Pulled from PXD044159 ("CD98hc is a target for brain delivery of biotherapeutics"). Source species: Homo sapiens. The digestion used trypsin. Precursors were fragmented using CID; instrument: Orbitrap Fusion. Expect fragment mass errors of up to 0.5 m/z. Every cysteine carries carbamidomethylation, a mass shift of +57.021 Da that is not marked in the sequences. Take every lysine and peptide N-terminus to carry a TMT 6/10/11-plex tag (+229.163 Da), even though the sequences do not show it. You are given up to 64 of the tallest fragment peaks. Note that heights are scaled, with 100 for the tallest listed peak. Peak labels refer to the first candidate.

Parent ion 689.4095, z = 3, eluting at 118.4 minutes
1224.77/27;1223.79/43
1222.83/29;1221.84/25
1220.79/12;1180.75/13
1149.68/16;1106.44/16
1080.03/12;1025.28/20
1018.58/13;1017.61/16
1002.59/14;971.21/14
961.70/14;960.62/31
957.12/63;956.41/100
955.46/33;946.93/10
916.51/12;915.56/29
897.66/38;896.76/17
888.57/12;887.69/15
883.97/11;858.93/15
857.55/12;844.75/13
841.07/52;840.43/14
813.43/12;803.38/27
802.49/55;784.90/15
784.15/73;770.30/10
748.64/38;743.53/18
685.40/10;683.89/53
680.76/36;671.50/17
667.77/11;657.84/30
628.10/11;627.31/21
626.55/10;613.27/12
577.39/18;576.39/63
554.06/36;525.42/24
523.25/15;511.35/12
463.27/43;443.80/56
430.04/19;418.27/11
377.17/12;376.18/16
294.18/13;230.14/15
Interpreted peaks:
- b10++, 784.15
- b4++, 443.80
- b9++, 748.64
- b6++, 554.06
- y8+, 960.62
- b5++, 525.42
- b7++, 627.31
- y9+, 1017.61
- b11++, 840.43
- y8+ 13C, 961.70
- b1++, 294.18
- y9+ 13C, 1018.58
- y10+, 1180.75
- y7+, 813.43
- b13++, 946.93
- y6+, 685.40
Interpretation: KLGEYGFQNALIVR (firm, 99%)
Mods: only the fixed ones | Calculated mass: 2065.2090 Da | Mass error: -1.1 ppm | Explained intensity: 25% | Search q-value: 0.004 | Measured neutral mass: 2065.207 Da